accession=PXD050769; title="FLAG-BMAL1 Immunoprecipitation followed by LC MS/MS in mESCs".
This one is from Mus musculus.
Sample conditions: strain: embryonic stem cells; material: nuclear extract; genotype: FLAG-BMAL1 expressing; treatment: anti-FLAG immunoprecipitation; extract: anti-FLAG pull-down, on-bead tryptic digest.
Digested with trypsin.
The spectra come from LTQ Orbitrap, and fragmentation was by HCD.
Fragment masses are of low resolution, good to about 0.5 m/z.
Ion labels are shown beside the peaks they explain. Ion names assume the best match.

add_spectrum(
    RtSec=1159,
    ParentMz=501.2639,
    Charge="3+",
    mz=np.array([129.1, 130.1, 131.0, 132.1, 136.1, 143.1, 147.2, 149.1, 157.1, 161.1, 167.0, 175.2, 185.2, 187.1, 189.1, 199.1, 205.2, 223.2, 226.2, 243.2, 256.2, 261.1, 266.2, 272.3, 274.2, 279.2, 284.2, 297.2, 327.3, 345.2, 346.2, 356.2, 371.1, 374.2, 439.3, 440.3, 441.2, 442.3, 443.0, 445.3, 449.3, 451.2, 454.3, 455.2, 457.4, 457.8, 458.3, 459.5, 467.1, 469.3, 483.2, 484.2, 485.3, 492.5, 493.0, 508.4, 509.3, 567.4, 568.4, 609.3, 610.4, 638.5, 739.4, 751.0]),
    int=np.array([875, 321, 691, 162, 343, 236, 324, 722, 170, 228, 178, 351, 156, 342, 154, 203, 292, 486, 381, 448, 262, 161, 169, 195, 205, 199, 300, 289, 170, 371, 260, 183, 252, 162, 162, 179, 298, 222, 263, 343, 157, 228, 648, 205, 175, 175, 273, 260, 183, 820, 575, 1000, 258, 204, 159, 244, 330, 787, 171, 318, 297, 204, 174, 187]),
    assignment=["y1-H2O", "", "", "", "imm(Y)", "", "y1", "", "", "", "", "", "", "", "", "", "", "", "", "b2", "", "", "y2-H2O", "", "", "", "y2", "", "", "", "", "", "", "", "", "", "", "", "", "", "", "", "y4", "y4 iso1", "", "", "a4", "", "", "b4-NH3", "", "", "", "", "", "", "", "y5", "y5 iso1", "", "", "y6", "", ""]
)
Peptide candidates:
1. NQKDYNTALGLHK	very strong, 99%
Calculated monoisotopic mass: 1500.7685 Da | Mass error: +0.9 ppm | Matched intensity: 28% | Backbone bonds with an ion: 6 of 12 | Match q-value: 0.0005 | Residues the ladder does not order: N1-Q2, K3-T7, G10-L11